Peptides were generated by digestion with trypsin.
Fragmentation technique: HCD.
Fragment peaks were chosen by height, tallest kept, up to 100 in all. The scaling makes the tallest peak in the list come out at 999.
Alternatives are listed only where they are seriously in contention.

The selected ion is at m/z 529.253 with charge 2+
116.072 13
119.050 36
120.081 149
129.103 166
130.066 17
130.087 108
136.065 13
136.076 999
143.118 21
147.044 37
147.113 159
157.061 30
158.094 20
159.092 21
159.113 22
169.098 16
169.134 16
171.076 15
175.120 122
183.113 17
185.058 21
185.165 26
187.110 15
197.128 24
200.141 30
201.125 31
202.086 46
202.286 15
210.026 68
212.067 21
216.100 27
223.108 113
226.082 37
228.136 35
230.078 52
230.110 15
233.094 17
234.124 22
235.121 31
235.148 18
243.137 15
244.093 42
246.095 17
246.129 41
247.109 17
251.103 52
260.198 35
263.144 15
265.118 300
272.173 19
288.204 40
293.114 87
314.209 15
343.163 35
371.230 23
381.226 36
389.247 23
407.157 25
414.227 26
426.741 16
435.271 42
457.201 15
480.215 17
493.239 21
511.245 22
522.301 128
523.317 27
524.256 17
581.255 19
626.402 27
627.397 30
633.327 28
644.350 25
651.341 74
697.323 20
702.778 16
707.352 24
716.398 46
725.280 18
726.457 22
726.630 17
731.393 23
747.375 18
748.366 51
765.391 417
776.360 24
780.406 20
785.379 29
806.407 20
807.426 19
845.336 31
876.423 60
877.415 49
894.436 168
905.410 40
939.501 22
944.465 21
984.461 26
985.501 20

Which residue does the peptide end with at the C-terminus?
R, that is, arginine.

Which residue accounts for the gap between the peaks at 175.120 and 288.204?
Gap: 113.084 | Match: leucine or isoleucine (L/I) | Residue mass: 113.084

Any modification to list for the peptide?
No.

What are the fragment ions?
175.12 y1 +R, 288.20 y2 +I, 435.27 y3 +F, 522.30 y4 +S, 651.34 y5 +E, 765.39 y6 +N, 894.44 y7 +E, 293.11 b2 +YE, 407.16 b3 +N, 158.09 y1-NH3, 633.33 y5-H2O, 747.38 y6-H2O, 748.37 y6-NH3, 876.42 y7-H2O, 877.42 y7-NH3, 265.12 a2, 216.10 int(EN-CO), 226.08 int(EN-H2O), 244.09 int(EN), 120.08 immonium F, 136.08 immonium Y

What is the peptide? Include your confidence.
YENESFIR
Certainty: 99%
Next best: nothing close